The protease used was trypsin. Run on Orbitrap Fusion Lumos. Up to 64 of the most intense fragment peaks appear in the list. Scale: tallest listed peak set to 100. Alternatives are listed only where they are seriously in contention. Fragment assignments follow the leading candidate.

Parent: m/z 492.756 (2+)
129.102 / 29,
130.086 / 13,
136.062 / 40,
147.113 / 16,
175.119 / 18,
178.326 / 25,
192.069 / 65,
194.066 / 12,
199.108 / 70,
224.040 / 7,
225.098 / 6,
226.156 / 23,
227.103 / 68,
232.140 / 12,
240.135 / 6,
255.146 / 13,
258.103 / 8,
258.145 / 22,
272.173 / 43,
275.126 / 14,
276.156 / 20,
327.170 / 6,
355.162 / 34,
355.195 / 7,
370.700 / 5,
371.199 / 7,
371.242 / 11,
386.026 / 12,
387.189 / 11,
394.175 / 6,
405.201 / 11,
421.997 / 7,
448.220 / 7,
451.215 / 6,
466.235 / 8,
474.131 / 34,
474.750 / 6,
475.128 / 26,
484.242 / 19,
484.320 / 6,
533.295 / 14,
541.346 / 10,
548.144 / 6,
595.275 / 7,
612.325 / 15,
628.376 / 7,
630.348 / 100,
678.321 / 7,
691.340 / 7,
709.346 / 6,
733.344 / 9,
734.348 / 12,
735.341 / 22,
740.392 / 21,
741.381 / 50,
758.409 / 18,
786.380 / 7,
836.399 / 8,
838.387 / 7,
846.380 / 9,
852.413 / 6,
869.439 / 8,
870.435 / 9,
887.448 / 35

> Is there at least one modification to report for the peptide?
No modification to report.

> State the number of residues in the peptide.
Residue count: 8.

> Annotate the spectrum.
y1 +K 147.113
y2 +E 276.156
y3 +E 405.201
y4 +K 533.295
y5 +P 630.348
y6 +Q 758.409
y7 +E 887.448
b2 +PE 227.103
b3 +Q 355.162
b6 +PKE 709.346
y1-H2O 129.102
y1-NH3 130.086
y2-H2O 258.145
y3-H2O 387.189
y6-H2O 740.392
y6-NH3 741.381
y6-H2O++ 370.700
y7-H2O 869.439
b6-H2O 691.340
a2 199.108
a3 327.170
precursor-NH3++ 484.242
int PK 226.156
int PKE 355.195

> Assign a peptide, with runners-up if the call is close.
PEQPKEEK (confidence 0.99)

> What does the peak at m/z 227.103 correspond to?
The ion b2 gives the peak at m/z 227.103; it corresponds to the first 2 residues (PE), charge 1+.

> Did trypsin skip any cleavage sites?
1 missed: after K5.

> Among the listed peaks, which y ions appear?
y1, y2, y3, y4, y5, y6 and y7.